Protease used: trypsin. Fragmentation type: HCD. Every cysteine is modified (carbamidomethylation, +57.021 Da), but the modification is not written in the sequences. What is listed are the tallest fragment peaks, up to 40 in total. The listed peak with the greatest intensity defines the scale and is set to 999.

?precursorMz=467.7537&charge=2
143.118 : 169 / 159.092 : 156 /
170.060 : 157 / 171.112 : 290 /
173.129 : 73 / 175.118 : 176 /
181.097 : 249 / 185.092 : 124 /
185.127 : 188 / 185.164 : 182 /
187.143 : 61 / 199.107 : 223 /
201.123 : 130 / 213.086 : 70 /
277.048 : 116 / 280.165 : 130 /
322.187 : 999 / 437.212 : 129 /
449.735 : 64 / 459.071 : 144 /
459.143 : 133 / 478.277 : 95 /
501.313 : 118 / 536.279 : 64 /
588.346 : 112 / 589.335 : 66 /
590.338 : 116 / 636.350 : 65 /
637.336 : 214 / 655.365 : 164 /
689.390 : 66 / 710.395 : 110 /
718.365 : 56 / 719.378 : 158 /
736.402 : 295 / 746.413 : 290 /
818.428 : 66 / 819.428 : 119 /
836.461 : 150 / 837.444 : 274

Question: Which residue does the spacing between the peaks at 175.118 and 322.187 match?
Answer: With a residue mass of 147.068, phenylalanine (F) matches the gap of 147.069.

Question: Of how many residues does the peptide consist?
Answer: Residue count: 8.

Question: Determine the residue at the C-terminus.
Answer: Arginine, written R.

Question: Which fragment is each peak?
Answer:
175.118 → y1
322.187 → y2
437.212 → y3
536.279 → y4
736.402 → y6
837.444 → y7
199.107 → b2
819.428 → y7-H2O
181.097 → b2-H2O
280.165 → b3-H2O
171.112 → a2
173.129 → int(TV-CO)
201.123 → int(TV)

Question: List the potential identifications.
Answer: PTVTVN(+0.98)FR
Chance of being right: 99%

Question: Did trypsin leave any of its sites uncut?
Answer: The peptide contains none.

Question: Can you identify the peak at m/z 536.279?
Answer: That's y4 at m/z 536.279, in other words the last 4 residues (VNFR), charge 1+.